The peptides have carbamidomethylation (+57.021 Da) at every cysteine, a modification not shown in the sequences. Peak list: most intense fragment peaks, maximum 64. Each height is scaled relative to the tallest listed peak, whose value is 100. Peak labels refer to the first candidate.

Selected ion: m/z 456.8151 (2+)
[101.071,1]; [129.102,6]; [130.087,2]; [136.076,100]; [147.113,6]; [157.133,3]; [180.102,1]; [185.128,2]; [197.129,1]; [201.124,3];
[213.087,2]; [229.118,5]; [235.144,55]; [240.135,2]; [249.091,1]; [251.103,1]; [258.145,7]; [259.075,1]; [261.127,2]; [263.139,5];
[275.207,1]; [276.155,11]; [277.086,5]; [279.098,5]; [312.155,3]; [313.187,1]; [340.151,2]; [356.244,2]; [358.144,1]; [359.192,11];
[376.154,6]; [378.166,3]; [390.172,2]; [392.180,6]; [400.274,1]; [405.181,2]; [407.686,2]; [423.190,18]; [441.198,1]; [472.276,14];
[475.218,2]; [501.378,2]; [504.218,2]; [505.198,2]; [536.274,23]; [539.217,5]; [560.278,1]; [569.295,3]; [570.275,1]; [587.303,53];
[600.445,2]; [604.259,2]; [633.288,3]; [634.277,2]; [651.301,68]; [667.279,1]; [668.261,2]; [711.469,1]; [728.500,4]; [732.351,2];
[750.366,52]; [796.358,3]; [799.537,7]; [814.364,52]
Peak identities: 147.11 y(1), 275.21 y(2), 501.38 y(4), 600.45 y(5), 728.50 y(6), 799.54 y(7), 400.27 y(7)++, 185.13 b(2), 313.19 b(3), 129.10 y(1)-H2O, 130.09 y(1)-NH3, 711.47 y(6)-NH3, 356.24 y(6)-NH3++, 157.13 a(2), 101.07 immonium Q
Leading candidate: IAQVLLKK
Probability correct: 90%
PTMs: none | Molecular formula: C43H81N11O10 | Theoretical neutral mass: 911.6168 Da | Precursor error: -1.2 ppm | Share of listed intensity explained: 7% | Cleavages seen: 6 of 7 | Species: Saccharomyces cerevisiae | Neutral mass: 911.616 Da | Residues whose order the peaks leave open: none
Probably co-isolated: VYDLM(+15.99)EK/2 at m/z 457.22, with 263.14 b(2), 276.16 y(2), 378.17 b(3), 423.19 y(3), 536.27 y(4), 651.30 y(5), 814.36 y(6)

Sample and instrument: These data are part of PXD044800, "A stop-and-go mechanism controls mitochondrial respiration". The sample was obtained from Saccharomyces cerevisiae. Sample details: material: mitochondria. The proteins had been digested by trypsin. Spectrometer: Orbitrap Exploris 480.